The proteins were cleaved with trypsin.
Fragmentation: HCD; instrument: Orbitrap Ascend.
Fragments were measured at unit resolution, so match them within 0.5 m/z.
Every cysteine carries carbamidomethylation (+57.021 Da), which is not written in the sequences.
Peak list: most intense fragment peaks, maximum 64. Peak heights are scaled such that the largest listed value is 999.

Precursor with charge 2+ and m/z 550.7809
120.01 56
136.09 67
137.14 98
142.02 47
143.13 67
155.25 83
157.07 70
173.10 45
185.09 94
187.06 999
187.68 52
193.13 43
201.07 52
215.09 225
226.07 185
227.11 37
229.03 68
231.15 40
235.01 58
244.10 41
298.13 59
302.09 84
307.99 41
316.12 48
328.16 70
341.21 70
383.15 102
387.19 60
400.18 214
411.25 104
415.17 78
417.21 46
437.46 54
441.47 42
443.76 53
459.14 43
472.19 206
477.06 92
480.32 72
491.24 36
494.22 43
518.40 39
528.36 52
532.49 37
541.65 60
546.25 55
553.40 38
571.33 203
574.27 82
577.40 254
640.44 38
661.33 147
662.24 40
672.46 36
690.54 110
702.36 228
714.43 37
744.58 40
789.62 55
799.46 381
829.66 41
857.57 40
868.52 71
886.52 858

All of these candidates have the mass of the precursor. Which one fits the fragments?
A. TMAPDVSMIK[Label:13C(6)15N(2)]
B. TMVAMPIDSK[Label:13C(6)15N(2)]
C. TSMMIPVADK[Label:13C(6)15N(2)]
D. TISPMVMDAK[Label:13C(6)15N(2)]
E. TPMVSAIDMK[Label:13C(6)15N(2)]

D: TISPMVMDAK[Label:13C(6)15N(2)]. How many b and y ions does each candidate match? 3 for A, 3 for B, 3 for C, 12 for D and 2 for E.

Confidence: very strong, 99%
Peak identities: 155.25 (y1) | 226.07 (y2) | 341.21 (y3) | 472.19 (y4) | 571.33 (y5) | 702.36 (y6) | 799.46 (y7) | 400.18 (y7^2+) | 886.52 (y8) | 215.09 (b2) | 302.09 (b3) | 137.14 (y1-18) | 553.40 (y5-18) | 868.52 (y8-18) | 187.06 (a2)